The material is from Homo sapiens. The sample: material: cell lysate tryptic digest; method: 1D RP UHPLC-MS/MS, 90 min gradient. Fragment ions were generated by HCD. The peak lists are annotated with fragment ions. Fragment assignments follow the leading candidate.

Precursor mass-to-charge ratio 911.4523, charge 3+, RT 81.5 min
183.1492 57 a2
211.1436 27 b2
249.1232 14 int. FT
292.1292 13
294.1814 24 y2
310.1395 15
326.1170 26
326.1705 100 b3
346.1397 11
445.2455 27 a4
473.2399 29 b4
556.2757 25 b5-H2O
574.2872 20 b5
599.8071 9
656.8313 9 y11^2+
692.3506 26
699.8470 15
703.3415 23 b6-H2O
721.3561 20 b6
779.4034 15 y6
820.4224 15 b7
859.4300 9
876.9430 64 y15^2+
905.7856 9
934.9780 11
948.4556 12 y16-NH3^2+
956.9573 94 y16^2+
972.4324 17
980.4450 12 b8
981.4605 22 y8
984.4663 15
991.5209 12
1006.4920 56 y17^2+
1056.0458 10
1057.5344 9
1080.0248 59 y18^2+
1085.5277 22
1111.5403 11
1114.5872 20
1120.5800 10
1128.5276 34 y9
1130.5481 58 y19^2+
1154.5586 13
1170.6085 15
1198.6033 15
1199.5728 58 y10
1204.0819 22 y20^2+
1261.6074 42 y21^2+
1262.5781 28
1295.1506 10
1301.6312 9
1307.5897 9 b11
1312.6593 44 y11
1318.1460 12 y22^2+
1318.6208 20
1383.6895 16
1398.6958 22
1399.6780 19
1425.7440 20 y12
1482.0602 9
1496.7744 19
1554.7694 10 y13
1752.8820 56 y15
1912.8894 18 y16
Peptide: PLDFTFVC[Carbamidomethyl]PTEIIAFSDRAEEFK
Estimated confidence: confident
Modified residues: carbamidomethylation on C8 | Calculated monoisotopic mass: 2731.3204 Da | Share of listed intensity explained: 70% | From protein: Peroxiredoxin-1 (PRDX1, Q06830) | Protein's organism: Homo sapiens | Measured neutral mass: 2731.335 Da